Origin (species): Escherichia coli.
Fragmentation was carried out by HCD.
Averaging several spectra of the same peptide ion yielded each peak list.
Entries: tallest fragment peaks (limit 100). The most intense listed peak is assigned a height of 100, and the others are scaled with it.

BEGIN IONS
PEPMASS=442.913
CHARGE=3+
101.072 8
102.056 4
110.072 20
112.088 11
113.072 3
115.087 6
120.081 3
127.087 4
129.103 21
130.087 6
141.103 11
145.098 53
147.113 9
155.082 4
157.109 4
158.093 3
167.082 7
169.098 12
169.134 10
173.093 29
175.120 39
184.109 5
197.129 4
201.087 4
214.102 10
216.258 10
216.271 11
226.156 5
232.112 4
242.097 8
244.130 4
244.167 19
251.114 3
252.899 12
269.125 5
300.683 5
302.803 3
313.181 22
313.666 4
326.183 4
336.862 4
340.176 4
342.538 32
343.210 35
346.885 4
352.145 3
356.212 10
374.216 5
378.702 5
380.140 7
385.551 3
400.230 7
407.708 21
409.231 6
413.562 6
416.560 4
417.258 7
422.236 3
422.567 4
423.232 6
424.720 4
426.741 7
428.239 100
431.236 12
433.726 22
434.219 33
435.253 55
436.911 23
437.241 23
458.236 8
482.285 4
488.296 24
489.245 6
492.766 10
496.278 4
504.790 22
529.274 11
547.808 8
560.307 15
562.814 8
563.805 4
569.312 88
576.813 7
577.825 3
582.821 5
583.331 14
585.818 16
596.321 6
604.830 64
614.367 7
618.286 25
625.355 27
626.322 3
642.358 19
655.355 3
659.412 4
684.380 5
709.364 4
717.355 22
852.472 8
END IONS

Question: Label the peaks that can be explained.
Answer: 175.120: y1+, 343.210: y3+, 300.683: y5++, 435.253: y8++, 342.538: y9+++, 577.825: y10++, 385.551: y10+++, 409.231: y11+++, 173.093: b2+, 458.236: b4+, 626.322: b6+, 313.666: b6++, 492.766: b9++, 576.813: b11++, 157.109: y1-H2O+, 158.093: y1-NH3+, 326.183: y3-NH3+, 482.285: y4-NH3+, 583.331: y5-NH3+, 684.380: y6-NH3+, 852.472: y8-NH3+, 426.741: y8-NH3++, 504.790: y9-NH3++, 569.312: y10-NH3++, 604.830: y11-NH3++, 155.082: b2-H2O+, 709.364: b7-H2O+, 145.098: a2+, 436.911: parent-H2O+++, 437.241: parent-NH3+++, 102.056: Imm-E, 112.088: Imm-R-NH3

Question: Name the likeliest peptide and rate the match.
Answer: TAERPATTRPAR
Estimated confidence: very high